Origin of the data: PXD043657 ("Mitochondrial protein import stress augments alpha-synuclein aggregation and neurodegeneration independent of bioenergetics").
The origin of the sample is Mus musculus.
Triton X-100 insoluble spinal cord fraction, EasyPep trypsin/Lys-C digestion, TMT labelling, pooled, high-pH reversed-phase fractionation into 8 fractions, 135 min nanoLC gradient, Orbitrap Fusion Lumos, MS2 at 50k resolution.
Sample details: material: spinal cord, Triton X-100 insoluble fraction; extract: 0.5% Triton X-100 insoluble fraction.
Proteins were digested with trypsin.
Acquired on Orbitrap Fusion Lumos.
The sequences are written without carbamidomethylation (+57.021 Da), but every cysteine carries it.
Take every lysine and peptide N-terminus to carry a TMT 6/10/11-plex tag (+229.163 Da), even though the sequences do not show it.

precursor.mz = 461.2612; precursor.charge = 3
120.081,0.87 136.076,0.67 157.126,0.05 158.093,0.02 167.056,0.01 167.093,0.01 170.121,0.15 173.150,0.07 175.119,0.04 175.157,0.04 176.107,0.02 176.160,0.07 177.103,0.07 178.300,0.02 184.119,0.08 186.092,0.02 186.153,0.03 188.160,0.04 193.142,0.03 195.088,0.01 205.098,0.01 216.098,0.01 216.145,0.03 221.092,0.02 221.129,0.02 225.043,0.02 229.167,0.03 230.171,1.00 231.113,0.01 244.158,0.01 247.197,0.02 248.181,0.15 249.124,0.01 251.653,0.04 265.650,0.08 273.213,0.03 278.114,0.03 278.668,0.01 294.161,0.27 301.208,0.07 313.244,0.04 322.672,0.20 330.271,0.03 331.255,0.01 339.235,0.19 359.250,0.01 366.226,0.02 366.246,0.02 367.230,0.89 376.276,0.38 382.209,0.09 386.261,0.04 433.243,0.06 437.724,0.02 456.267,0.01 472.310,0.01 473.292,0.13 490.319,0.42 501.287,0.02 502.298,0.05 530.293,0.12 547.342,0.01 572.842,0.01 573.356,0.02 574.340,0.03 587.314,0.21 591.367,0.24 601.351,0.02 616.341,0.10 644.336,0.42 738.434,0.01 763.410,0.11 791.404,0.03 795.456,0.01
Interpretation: HYGGFTNK
Assignment confidence: very high
PTMs: only the fixed ones | Molecular formula: C58[13C]8H98N14[15N]2O16 | Monoisotopic mass: 1380.7556 Da | Precursor mass error: +4.5 ppm | Intensity explained: 82% | Precursor neutral mass: 1380.762 Da | Order not shown by the fragments: none
Annotation: 230.171 -> whole tag, 367.230 -> b1, 120.081 -> immonium F, 136.076 -> immonium Y, 644.336 -> b4, 490.319 -> y2, 376.276 -> y1, 294.161 -> b3++, 591.367 -> y3, 587.314 -> b3, 322.672 -> b4++, 339.235 -> a1, 473.292 -> y2-NH3, 530.293 -> b2, 763.410 -> a5, 616.341 -> a4, 265.650 -> b2++, 184.119 -> b1++, 177.103 -> int GF-CO, 502.298 -> a2, 791.404 -> b5, 574.340 -> y3-NH3, 278.114 -> int YGG, 221.092 -> int YG, 221.129 -> int FT-CO, 573.356 -> y3-H2O, 437.724 -> b6-H2O++, 472.310 -> y2-H2O, 359.250 -> y1-NH3, 738.434 -> y4, 249.124 -> int FT, 795.456 -> y5, 205.098 -> int GF, 231.113 -> int FT-H2O, 216.098 -> int TN